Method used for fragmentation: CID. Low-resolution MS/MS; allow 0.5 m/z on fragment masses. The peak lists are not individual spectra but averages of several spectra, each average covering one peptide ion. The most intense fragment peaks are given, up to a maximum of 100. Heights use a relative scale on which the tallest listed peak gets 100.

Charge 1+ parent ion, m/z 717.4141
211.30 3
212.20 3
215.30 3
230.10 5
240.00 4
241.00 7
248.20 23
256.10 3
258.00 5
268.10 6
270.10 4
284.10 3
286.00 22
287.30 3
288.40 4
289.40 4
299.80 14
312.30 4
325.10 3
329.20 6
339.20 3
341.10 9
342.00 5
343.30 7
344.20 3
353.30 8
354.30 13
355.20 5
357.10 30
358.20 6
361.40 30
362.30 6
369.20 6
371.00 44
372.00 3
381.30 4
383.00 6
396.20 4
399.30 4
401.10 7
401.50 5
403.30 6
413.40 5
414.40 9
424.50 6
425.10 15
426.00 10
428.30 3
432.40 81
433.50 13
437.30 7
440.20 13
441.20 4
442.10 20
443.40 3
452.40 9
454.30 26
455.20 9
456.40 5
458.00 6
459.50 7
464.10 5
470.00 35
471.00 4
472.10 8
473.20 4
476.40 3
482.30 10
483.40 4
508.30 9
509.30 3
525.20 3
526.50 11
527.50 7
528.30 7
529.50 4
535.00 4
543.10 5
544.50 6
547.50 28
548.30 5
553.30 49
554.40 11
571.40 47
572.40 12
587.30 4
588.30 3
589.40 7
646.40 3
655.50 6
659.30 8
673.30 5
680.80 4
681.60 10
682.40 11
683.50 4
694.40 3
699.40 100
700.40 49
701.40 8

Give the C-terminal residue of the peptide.
Residue: lysine (K).

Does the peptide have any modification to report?
No, nothing to report.

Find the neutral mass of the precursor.
716.407 Da, obtained as 1 × (m/z − 1.00728).

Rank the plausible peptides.
AVDALTK - secure, 99%

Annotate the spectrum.
699.40 is precursor-H2O | 432.40 is y4 | 553.30 is b6-H2O | 571.40 is b6 | 361.40 is y3 | 357.10 is b4 | 547.50 is y5 | 248.20 is y2 | 433.50 is y4 13C | 572.40 is b6 13C | 554.40 is b6-H2O 13C | 414.40 is y4-H2O | 452.40 is b5-H2O | 358.20 is b4 13C | 362.30 is y3 13C

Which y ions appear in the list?
y2, y3, y4 and y5.